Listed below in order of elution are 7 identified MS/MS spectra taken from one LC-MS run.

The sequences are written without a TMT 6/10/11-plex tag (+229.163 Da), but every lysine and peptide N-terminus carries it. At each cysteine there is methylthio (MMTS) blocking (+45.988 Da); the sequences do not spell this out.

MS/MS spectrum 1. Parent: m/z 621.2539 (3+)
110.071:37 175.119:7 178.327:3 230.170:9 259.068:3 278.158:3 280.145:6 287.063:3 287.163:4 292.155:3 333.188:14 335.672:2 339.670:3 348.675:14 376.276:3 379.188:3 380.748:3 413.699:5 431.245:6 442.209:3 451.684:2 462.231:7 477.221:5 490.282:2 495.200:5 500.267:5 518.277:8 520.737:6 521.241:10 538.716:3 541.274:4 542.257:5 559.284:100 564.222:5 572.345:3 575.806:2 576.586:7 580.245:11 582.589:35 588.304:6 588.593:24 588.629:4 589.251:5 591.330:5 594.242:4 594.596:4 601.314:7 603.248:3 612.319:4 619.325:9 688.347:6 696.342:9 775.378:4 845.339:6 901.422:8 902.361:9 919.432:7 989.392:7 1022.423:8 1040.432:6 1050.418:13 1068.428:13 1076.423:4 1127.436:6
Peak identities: 559.284 = y5, 110.071 = imm(H), 588.593 = precursor-H3PO4 3+, 333.188 = y3, 348.675 = y6 2+, 1068.428 = b10-H3PO4, 619.325 = b5, 696.342 = y6, 230.170 = whole tag, 902.361 = y8, 518.277 = b4, 175.119 = y1, 919.432 = b9-H3PO4, 989.392 = y9, 601.314 = b5-H2O, 462.231 = y4, 431.245 = b3, 845.339 = y7, 280.145 = y5 2+, 688.347 = b6-H3PO4, 591.330 = a5, 500.267 = b4-H2O, 542.257 = y5-NH3, 495.200 = y9 2+, 775.378 = b7-H3PO4, 541.274 = y5-H2O, 1076.423 = y10, 259.068 = int(CH-CO), 603.248 = b11-H3PO4 2+, 287.063 = int(CH), 339.670 = y6-H2O 2+, 538.716 = y10 2+, 451.684 = y8 2+, 490.282 = a4
Match: GSGSTS[Phospho]SSGCHPEGTR, 90%; alternatively GSGST[Phospho]SSSGCHPEGTR, 5%
The doubt is over which residue is modified.

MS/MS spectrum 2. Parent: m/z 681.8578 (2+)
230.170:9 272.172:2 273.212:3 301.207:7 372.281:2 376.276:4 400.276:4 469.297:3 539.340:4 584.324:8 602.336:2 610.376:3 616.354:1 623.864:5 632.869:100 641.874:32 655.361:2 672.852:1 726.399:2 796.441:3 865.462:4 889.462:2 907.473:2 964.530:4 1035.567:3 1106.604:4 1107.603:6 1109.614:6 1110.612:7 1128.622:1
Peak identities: 632.869 = precursor-H3PO4 2+, 230.170 = whole tag, 584.324 = b4-H3PO4, 301.207 = b1, 376.276 = y1, 865.462 = y6-H3PO4, 964.530 = y7-H3PO4, 400.276 = b2, 539.340 = y2, 469.297 = b3-H3PO4, 796.441 = y5, 273.212 = a1, 610.376 = y3, 726.399 = b6-H3PO4, 889.462 = b7-H3PO4, 655.361 = b5-H3PO4, 372.281 = a2, 672.852 = precursor-H2O 2+
Match: AVS[Phospho]DAAYK, 99%

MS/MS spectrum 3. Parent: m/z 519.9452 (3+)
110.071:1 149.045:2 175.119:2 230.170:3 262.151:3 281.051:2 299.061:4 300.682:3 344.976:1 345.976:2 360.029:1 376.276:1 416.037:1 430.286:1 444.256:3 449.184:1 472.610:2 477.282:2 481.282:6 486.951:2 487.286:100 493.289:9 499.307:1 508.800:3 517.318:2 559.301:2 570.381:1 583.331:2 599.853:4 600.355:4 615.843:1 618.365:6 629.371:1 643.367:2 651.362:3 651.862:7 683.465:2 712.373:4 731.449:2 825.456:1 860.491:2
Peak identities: 487.286 = precursor-H3PO4 3+, 618.365 = b4, 600.355 = b4-H2O, 599.853 = b9-H3PO4 2+, 262.151 = y2, 508.800 = b7 2+, 230.170 = whole tag, 444.256 = y4-H3PO4, 300.682 = y5-H3PO4 2+, 517.318 = b3, 175.119 = y1, 731.449 = b5, 559.301 = y10-H3PO4 2+, 643.367 = b10-H3PO4 2+, 860.491 = b6, 499.307 = b3-H2O, 430.286 = b2
Match: LSSTLERLS[Phospho]SR, 98%

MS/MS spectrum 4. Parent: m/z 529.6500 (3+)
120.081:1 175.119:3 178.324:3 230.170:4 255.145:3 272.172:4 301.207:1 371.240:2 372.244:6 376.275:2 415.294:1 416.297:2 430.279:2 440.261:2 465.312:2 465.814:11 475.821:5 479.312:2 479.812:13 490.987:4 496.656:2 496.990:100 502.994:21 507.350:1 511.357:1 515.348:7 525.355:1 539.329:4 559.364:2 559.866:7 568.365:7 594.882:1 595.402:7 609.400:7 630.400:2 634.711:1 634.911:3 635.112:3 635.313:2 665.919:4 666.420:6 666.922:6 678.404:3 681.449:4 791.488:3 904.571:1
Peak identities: 496.990 = precursor-H3PO4 3+, 559.866 = b9-H3PO4 2+, 568.365 = b4, 609.400 = b10-H3PO4 2+, 372.244 = b2, 475.821 = b7 2+, 681.449 = b5, 272.172 = y2, 230.170 = whole tag, 539.329 = y5-H3PO4, 255.145 = y2-NH3, 175.119 = y1, 371.240 = y3, 440.261 = y4-H3PO4, 559.364 = y10-H3PO4 2+, 301.207 = b1, 594.882 = y11-H3PO4 2+, 525.355 = b8 2+
Match: AAPVLLRVS[Phospho]VPR, 99%

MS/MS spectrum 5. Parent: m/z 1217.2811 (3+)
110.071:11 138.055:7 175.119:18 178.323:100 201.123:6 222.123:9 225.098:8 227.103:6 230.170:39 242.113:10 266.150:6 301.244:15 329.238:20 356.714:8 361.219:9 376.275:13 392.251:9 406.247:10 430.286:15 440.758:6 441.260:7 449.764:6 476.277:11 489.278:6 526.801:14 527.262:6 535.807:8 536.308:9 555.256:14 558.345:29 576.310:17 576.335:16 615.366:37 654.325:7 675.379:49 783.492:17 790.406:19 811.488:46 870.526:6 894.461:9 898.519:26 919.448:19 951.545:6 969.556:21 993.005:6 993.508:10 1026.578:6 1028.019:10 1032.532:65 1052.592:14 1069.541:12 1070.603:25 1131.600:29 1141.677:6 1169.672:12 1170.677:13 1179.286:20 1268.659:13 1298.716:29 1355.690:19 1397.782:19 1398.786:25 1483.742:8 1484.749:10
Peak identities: 1032.532 = y9, 675.379 = y6, 811.488 = b6, 230.170 = whole tag, 615.366 = b4, 558.345 = b3, 1131.600 = y10, 1298.716 = b11, 898.519 = b7, 1398.786 = b12 M+1, 1070.603 = b9, 969.556 = b8, 329.238 = b1, 919.448 = y8, 790.406 = y7, 1355.690 = y12, 1397.782 = b12, 175.119 = y1, 576.310 = y5, 783.492 = a6, 430.286 = b2, 301.244 = a1, 1052.592 = b9-H2O, 1170.677 = b10 M+1, 1268.659 = y11, 1169.672 = b10, 110.071 = imm(H), 993.508 = y18 2+ M+1, 1484.749 = y13 M+1, 361.219 = y3, 1483.742 = y13, 225.098 = int(SH), 201.123 = int(TV), 1141.677 = a10, 993.005 = y18 2+, 951.545 = b8-H2O, 489.278 = y4, 870.526 = a7
Match: VTQGPVSATVEVTS[Phospho]PTGFVQSHVLEDVSQSVR, 90%; alternatively VTQGPVSATVEVT[Phospho]SPTGFVQSHVLEDVSQSVR, 5%
The doubt is over which residue is modified.

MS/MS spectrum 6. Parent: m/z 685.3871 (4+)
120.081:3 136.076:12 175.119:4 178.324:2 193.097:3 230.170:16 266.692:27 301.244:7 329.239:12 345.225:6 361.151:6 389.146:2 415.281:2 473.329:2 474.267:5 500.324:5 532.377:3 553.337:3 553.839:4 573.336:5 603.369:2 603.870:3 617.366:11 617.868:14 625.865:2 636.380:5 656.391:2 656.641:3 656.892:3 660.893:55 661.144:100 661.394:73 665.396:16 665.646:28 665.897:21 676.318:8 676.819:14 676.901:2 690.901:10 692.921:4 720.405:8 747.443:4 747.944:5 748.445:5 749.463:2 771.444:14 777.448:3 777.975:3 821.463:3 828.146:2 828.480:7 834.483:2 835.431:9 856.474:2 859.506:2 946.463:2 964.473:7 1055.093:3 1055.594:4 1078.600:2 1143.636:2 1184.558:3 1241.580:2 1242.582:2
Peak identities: 661.144 = precursor-H3PO4 4+ M+1, 661.394 = precursor-H3PO4 4+ M+2, 660.893 = precursor-H3PO4 4+, 266.692 = y2 2+, 230.170 = whole tag, 136.076 = imm(Y), 329.239 = b1, 301.244 = a1, 500.324 = b5-H3PO4 2+, 636.380 = b9-H3PO4 2+, 175.119 = y1, 1055.594 = b16-H3PO4 2+ M+1, 692.921 = b10-H3PO4 2+, 120.081 = imm(F), 777.975 = b12-H3PO4 2+, 821.463 = y13 2+, 532.377 = y2, 1055.093 = b16-H3PO4 2+, 1143.636 = y7, 749.463 = b11-H3PO4 2+, 859.506 = b13-H3PO4 2+
Match: VPKFS[Phospho]GGSAIIGYYLDKR, 98%

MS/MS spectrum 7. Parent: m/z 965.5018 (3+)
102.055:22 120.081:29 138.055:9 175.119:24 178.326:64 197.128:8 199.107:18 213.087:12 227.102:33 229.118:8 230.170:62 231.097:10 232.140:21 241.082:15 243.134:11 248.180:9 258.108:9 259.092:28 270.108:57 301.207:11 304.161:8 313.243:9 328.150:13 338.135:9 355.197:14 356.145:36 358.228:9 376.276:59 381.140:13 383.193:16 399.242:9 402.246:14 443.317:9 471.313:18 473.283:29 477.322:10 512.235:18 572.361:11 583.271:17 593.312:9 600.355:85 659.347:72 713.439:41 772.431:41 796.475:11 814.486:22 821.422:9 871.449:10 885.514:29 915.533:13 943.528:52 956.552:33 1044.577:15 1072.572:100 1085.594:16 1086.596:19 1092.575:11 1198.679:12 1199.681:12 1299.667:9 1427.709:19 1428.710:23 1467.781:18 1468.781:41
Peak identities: 1072.572 = b8, 600.355 = b4, 659.347 = y7, 230.170 = whole tag, 270.108 = int(PGD), 943.528 = b7, 772.431 = y8, 713.439 = b5, 356.145 = int(EEP), 227.102 = int(EP), 956.552 = y10, 473.283 = y5, 885.514 = y9, 259.092 = int(EE), 175.119 = y1, 1428.710 = b11 M+1, 102.055 = imm(E), 814.486 = b6, 232.140 = y2, 1086.596 = y11 M+1, 1427.709 = b11, 471.313 = b3, 512.235 = int(PGDLE), 1467.781 = y15, 199.107 = int(EP-CO), 583.271 = int(PGDLEA), 383.193 = int(PGDL), 1085.594 = y11, 1044.577 = a8, 241.082 = int(EE-H2O), 402.246 = y4, 915.533 = a7, 1199.681 = y12 M+1, 1198.679 = y12, 213.087 = int(TE-H2O), 243.134 = int(LE), 572.361 = a4, 796.475 = b6-H2O, 301.207 = b1, 231.097 = int(TE), 443.317 = a3, 358.228 = b2, 258.108 = int(GEA), 338.135 = int(EEP-H2O), 229.118 = int(DL)
Match: AGLEITEEPEEPGDLEALLGEAAVGR, 99%

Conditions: The sample originates from Mus musculus. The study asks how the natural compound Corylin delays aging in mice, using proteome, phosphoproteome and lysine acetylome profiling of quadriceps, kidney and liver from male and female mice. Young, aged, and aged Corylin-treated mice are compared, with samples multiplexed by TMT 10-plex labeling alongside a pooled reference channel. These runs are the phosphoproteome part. Conditions of this sample: strain: C57BL/6J; material: quadriceps muscle; extract: TiO2 phosphopeptide enrichment (acetyl-lysine flow-through); sex: male; mixed groups: young, aged, aged + Corylin, pooled reference. The proteins had been digested by trypsin. Measured on Orbitrap Fusion Lumos.